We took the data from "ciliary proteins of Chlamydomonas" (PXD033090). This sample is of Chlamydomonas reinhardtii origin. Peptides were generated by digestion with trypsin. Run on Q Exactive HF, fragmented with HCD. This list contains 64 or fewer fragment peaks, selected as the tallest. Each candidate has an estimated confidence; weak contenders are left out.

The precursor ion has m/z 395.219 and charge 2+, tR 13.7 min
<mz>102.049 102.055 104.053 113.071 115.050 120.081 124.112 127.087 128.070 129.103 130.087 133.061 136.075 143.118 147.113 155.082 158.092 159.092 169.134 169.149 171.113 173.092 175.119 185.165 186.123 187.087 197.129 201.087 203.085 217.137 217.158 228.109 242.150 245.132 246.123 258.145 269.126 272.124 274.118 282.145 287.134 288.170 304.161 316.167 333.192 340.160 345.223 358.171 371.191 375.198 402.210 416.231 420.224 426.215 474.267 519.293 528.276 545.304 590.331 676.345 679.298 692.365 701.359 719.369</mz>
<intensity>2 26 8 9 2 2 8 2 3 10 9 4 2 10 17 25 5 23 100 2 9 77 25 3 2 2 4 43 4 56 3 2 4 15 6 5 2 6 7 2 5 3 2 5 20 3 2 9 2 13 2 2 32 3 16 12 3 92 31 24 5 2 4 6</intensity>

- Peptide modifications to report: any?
  None.

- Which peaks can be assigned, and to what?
  175.119 [y1+ +R], 304.161 [y2+ +E], 375.198 [y3+ +A], 474.267 [y4+ +V], 545.304 [y5+ +A], 676.345 [y6+ +M], 245.132 [b2+ +LM], 316.167 [b3+ +A], 158.092 [y1-NH3+], 287.134 [y2-NH3+], 358.171 [y3-NH3+], 528.276 [y5-NH3+], 217.137 [a2+], 288.170 [a3+], 242.150 [int(AVA)], 102.055 [Imm-E], 104.053 [Imm-M]

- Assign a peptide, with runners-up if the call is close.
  {"LMAVAER": "almost certain"}
Likely also present: AEAVSWK (2+, m/z 395.71): 147.113 [y1+], 201.087 [b2+], 272.124 [b3+], 333.192 [y2+], 371.191 [b4+], 420.224 [y3+], 519.293 [y4+], 590.331 [y5+], 719.369 [y6+]